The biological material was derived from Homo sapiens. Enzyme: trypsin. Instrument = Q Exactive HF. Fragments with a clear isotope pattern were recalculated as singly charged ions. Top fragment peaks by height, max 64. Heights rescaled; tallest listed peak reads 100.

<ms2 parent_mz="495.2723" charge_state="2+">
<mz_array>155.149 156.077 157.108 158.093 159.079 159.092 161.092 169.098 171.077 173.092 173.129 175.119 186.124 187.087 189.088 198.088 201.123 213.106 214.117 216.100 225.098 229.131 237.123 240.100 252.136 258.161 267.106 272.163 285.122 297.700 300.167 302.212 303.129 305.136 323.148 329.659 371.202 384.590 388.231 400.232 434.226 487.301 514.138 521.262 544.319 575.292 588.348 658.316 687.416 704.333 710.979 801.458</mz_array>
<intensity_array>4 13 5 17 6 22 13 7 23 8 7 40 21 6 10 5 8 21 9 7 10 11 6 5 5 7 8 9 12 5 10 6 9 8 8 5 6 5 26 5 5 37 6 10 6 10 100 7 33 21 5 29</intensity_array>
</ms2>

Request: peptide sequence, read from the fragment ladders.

Given a precursor m/z of 495.2723 and a charge of 2+, the neutral mass equals 988.530 Da.

Reading the y ions from the C-terminus, with water plus a proton (19.018) as the start:
y1 175.119: +156.101 = R
y? 388.231: +213.112 = a gap, perhaps G + R, or N + V
y? 487.301: +99.070 = V
y? 588.348: +101.047 = T
y? 687.416: +99.068 = V
y? 801.458: +114.042 = N
From: last y ion; to: whole peptide (MH+); difference: 188.08 = a gap, perhaps G + M, or S + T

The b-ion series, read from the N-terminus, with a start of 1.007 (one proton):
b2 189.088: +188.081 = a gap, perhaps G + M, or S + T
b3 303.129: +114.041 = N

Putting the steps together: (188.081 Da)NVTV(213.112 Da)R. This is not a full sequence.

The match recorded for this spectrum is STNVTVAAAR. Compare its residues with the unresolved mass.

188.081 = ST (calculated 188.080)
213.112 = AAA (calculated 213.111)
Whole peptide: calculated 988.530 Da, measured 988.530.

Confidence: almost certain, 99%
Peak assignments: 157.108 = y1-H2O, 158.093 = y1-NH3, 161.092 = a2, 171.077 = b2-H2O, 173.129 = internal VT-CO, 175.119 = y1, 186.124 = internal NV-CO, 189.088 = b2, 198.088 = internal TN-H2O, 201.123 = internal VT, 214.117 = internal NV, 216.100 = internal TN, 229.131 = y2-NH3, 272.163 = internal TVA, 285.122 = b3-H2O, 300.167 = y3-NH3, 303.129 = b3, 371.202 = y4-NH3, 388.231 = y4, 487.301 = y5, 588.348 = y6, 687.416 = y7, 801.458 = y8